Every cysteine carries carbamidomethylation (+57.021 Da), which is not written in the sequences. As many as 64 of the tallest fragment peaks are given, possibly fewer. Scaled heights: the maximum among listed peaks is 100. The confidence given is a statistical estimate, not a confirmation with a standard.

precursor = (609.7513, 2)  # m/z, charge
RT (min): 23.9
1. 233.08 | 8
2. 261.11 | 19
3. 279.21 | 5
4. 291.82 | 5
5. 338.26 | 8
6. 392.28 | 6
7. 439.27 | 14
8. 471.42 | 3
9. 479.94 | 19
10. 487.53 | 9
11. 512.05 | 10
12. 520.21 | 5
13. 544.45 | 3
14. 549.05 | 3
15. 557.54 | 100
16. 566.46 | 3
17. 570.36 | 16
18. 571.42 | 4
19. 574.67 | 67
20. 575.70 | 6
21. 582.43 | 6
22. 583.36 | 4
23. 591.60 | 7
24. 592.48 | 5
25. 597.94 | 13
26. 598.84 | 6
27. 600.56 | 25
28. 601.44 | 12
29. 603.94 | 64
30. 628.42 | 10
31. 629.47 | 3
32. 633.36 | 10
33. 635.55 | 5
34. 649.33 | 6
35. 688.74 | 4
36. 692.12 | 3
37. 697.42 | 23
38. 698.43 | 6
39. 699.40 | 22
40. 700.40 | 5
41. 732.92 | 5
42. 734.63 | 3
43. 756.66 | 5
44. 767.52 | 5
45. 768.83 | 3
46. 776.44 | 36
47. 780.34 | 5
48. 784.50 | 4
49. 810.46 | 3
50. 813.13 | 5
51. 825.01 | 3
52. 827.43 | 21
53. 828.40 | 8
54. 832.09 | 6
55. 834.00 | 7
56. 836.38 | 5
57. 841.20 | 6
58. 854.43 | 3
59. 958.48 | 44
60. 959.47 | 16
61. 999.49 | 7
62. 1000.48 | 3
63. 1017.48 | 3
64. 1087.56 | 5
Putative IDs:
1. MEMQEMTYR | near certain
Calculated mass: 1217.4879 Da
Precursor error: +0.1 ppm
Share of listed intensity explained: 34%
Cleavages seen: 7 of 8
Order not fixed by the main ion series: Y8-R9
Annotated peaks:
233.08 → a2
261.11 → b2
338.26 → y2
392.28 → b3
439.27 → y3
479.94 → y7^2
520.21 → b4
570.36 → y4
571.42 → y4+i
600.56 → p-18^2
649.33 → b5
699.40 → y5
700.40 → y5+i
780.34 → b6
810.46 → y6-17
827.43 → y6
828.40 → y6+i
958.48 → y7
959.47 → y7+i
1087.56 → y8

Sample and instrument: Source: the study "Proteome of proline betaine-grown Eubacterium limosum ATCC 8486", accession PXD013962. Taxonomy: Eubacterium limosum. Recorded for this sample: strain: ATCC 8486; material: cells; medium: defined medium with 50 mM proline betaine; treatment: growth substrate proline betaine. The digesting enzyme was trypsin. Spectrometer: Orbitrap Fusion. The fragment scans are low resolution (about ±0.5 m/z).